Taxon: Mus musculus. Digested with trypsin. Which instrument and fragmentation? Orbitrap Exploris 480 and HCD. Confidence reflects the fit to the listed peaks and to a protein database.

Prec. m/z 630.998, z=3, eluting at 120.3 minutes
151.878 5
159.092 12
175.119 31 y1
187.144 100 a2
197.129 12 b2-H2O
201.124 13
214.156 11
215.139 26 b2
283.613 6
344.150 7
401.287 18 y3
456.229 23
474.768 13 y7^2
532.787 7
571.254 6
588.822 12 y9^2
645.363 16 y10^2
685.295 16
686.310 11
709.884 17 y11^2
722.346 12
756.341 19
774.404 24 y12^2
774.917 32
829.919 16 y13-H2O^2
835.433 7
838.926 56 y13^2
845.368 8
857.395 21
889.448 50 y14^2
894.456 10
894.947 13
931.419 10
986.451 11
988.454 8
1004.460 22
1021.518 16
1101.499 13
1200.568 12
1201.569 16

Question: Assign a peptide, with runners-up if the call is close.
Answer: LTEEELLDREFDLLR
Assignment confidence: secure
Probably co-isolated: TLGISPFHEFADVVFTANDSGHR, 4+, precursor 630.06. Ions: 456.229 [y4], 571.254 [y5], 685.295 [y6], 756.341 [y7]